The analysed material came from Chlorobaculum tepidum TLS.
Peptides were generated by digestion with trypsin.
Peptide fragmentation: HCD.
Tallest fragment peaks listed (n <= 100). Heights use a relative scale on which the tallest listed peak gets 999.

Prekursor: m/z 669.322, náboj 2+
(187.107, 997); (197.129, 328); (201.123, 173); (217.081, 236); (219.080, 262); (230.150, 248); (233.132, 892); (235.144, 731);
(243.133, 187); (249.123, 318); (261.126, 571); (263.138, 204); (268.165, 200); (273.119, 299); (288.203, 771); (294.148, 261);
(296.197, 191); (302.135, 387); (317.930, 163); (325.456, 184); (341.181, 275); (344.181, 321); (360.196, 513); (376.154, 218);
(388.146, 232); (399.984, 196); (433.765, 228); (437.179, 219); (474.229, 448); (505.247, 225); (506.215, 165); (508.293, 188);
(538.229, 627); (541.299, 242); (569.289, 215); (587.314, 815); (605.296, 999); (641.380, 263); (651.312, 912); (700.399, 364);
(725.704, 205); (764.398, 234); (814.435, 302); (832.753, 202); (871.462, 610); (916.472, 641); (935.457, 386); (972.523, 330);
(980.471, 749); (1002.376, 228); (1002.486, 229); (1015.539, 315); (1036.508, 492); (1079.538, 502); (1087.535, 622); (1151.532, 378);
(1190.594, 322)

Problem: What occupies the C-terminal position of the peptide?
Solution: Arginine, R.

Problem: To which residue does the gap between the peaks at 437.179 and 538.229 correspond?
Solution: The peaks are 101.050 apart, matching threonine (T) with residue mass 101.048.

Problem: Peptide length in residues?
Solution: 12 residues.

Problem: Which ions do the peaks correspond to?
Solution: y(3) +M[Oxidation]DR at 437.18, y(4) +T at 538.23, y(5) +I at 651.31, y(6) +I at 764.40, y(8) +GN at 935.46, y(9) +T at 1036.51, y(10) +D at 1151.53, b(2) +SV at 187.11, b(3) +D at 302.14, y(2)-NH3 at 273.12, y(4)-CH4SO at 474.23, y(5)-CH4SO at 587.31, y(6)-CH4SO at 700.40, y(7)-CH4SO at 814.44, y(8)-CH4SO at 871.46, y(10)-CH4SO at 1087.54, int. DTGN at 388.15

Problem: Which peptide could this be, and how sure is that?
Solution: SVDTGNIITM[Oxidation]DR (firm, 99%)

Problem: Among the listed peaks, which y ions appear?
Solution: y3, y4, y5, y6, y8, y9 and y10.